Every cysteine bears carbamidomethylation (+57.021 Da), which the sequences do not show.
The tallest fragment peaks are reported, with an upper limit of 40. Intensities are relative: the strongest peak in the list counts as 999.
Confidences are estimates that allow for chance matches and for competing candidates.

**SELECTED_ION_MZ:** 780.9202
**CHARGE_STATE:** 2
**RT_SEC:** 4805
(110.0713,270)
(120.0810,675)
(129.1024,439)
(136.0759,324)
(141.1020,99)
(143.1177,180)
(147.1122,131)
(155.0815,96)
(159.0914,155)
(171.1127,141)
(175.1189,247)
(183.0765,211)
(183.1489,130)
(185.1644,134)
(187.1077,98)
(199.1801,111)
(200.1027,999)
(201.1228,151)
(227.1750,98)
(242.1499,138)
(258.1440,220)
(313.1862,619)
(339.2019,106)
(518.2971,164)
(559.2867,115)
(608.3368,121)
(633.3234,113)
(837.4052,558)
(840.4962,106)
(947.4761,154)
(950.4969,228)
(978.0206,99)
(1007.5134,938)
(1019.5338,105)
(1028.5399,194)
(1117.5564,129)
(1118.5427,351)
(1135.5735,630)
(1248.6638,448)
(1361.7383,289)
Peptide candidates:
1. AQLLQGLGFN(+0.98)LTER 99%
PTMs: deamidation on N10
Mass error: -3.1 ppm
Share of listed intensity explained: 70%
Backbone bonds with an ion: 9 of 13
Species: Homo sapiens
Measured neutral mass: 1559.826 Da
Residues whose order the peaks leave open: A1-Q2, G8-F9, L11-E13
Annotation: {"175.1189": "y1", "518.2971": "y4", "633.3234": "y5", "837.4052": "y7", "950.4969": "y8", "1007.5134": "y9", "1135.5735": "y10", "1248.6638": "y11", "1361.7383": "y12", "200.1027": "b2", "313.1862": "b3", "1117.5564": "y10-H2O", "1118.5427": "y10-NH3", "559.2867": "y10-H2O^2", "183.0765": "b2-NH3", "143.1177": "int(GL-CO)", "171.1127": "int(GL)", "199.1801": "int(LL-CO)", "227.1750": "int(LL)", "242.1499": "int(QL)", "120.0810": "immonium F"}

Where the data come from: Sample organism: Homo sapiens. The sample: material: lung tissue; clinical group: lung adenocarcinoma tumor; method: nanoLC-MS/MS, Q Exactive Plus, data-dependent, label-free. Cleavage enzyme: trypsin. Acquired with HCD fragmentation.